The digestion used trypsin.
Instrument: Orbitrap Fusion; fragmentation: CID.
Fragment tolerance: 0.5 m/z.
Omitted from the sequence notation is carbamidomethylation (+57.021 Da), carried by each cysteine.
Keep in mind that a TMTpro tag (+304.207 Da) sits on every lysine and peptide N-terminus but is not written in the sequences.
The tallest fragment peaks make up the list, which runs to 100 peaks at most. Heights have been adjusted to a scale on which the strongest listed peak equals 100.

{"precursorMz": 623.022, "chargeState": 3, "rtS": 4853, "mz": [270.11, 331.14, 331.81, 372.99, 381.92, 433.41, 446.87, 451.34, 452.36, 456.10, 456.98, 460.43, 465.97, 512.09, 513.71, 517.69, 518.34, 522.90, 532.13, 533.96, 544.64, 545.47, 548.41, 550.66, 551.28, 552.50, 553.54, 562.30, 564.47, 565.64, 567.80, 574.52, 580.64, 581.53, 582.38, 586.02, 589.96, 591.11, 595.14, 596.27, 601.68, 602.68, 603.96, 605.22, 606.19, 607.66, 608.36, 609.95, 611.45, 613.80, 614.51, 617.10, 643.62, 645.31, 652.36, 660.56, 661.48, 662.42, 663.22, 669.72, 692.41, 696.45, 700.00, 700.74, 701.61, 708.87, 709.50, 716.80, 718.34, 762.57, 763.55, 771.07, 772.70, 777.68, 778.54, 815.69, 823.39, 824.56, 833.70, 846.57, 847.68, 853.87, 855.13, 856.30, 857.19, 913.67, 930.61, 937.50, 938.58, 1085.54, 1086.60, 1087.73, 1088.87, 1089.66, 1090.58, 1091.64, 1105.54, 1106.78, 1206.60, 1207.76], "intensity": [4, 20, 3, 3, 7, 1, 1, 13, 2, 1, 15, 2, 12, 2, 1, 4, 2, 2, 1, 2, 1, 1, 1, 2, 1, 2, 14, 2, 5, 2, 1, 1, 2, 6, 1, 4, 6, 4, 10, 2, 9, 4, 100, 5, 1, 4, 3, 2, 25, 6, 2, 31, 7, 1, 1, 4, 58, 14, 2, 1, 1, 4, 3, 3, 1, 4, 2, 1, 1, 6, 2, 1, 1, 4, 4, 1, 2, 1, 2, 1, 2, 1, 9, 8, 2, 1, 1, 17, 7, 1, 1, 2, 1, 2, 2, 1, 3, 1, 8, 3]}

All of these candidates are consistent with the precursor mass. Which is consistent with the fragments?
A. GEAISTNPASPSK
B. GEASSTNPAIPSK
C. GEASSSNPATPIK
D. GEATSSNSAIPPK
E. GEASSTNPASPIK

C
The b and y ion matches total 6 for A, 4 for B, 16 for C, 6 for D and 7 for E.

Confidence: confident
Ions assigned:
mz,ion
331.14,y3(2+)
381.92,y4(2+)
451.34,y1
452.36,y1+i
456.98,y6-H2O(2+)
465.97,y6(2+)
517.69,b8(2+)
553.54,b9(2+)
564.47,y2
565.64,y2+i
595.14,b10-H2O(2+)
603.96,b10(2+)
617.10,precursor-H2O(3+)
661.48,y3
662.42,y3+i
700.00,b12-H2O(2+)
708.87,b12(2+)
762.57,y4
763.55,y4+i
823.39,b6
824.56,b6+i
937.50,b7
938.58,b7+i
1105.54,b9
1206.60,b10
1207.76,b10+i